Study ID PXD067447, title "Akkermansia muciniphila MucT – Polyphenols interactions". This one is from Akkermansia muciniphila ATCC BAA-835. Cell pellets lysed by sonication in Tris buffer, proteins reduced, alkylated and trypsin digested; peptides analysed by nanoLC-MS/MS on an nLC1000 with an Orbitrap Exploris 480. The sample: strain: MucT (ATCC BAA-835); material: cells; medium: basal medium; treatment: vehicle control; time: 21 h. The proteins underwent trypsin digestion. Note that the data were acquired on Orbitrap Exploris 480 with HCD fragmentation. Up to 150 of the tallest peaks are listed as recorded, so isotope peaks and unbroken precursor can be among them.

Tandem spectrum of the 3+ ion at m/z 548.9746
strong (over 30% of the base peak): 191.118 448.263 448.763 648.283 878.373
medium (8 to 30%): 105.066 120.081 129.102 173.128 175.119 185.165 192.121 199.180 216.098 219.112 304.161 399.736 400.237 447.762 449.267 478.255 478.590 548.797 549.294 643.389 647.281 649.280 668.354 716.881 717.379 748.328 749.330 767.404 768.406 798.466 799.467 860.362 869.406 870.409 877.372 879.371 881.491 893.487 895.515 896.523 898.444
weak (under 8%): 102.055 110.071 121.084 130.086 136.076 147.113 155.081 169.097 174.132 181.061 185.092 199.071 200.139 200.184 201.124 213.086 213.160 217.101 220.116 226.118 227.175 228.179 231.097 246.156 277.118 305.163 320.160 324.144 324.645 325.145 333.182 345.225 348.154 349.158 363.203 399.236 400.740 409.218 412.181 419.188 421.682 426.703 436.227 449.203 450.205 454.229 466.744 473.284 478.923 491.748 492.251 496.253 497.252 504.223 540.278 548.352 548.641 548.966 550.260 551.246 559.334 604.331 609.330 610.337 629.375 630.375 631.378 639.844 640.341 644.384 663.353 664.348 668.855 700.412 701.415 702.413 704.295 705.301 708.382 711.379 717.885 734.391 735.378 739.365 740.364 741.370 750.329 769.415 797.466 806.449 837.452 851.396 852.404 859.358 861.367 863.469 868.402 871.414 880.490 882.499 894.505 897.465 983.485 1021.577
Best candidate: IVPGAADKSYGIQVAR
Certainty: 90%
Modified residues: none
Chemical formula: C73H121N21O22
Precursor mass error: +1.5 ppm
Matched intensity: 13%
Bonds covered: 12 of 15
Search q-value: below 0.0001
Protein: DNA mismatch repair protein MutS (mutS, B2UMX9)
Position in protein: 749-764
Species: Akkermansia muciniphila
Measured neutral mass: 1643.902 Da
Matched peaks: 175.119 y1 +R | 246.156 y2 +A | 345.225 y3 +V | 473.284 y4 +Q | 643.389 y6 +GI | 806.449 y7 +Y | 893.487 y8 +S | 1021.577 y9 +K | 604.331 y11²⁺ +AD | 639.844 y12²⁺ +A | 668.354 y13²⁺ +G | 716.881 y14²⁺ +P | 478.255 y14³⁺ | 213.160 b2 +IV | 185.165 a2 | 136.076 immonium Y | 478.590 y14³⁺ M+1 | 478.923 y14³⁺ M+2 | 640.341 y12²⁺ M+1 | 668.855 y13²⁺ M+1 | 717.379 y14²⁺ M+1 | 717.885 y14²⁺ M+2
Probable second peptide in the scan: AFETPMDER (2+, m/z 548.24): 219.112 b2 | 304.161 y2 | 348.154 b3 | 419.188 y3 | 449.203 b4 | 647.281 y5 | 748.328 y6 | 877.372 y7